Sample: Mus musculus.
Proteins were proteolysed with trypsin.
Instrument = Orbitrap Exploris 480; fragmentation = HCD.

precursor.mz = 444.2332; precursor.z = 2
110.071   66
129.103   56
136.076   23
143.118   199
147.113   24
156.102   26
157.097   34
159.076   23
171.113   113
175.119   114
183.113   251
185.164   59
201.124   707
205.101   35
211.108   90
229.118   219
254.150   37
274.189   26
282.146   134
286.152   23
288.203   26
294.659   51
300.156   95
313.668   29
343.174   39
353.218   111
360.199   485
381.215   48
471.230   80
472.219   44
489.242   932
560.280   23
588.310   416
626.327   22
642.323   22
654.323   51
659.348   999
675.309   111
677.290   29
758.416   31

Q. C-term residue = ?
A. Arginine, written R.

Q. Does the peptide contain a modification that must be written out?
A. No, there is none to report.

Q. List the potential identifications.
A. EVAVEGQR
Match confidence: firm

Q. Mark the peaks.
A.
y1 175.119
y3 360.199
y4 489.242
y5 588.310
y5++ 294.659
y6 659.348
y7 758.416
b2 229.118
b3 300.156
y2-NH3 286.152
y3-NH3 343.174
y4-H2O 471.230
y4-NH3 472.219
y6-NH3 642.323
b2-H2O 211.108
b3-H2O 282.146
b4-H2O 381.215
a2 201.124
int. VA-CO 143.118
int. VA 171.113

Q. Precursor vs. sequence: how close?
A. A theoretical m/z of 444.2327 puts the error at +1.1 ppm.

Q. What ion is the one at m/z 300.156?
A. m/z 300.156 is due to b3, that is, the first 3 residues (EVA), charge 1+.

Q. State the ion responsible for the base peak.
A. m/z 659.348 is assigned as y6, that is, the last 6 residues (AVEGQR), charge 1+.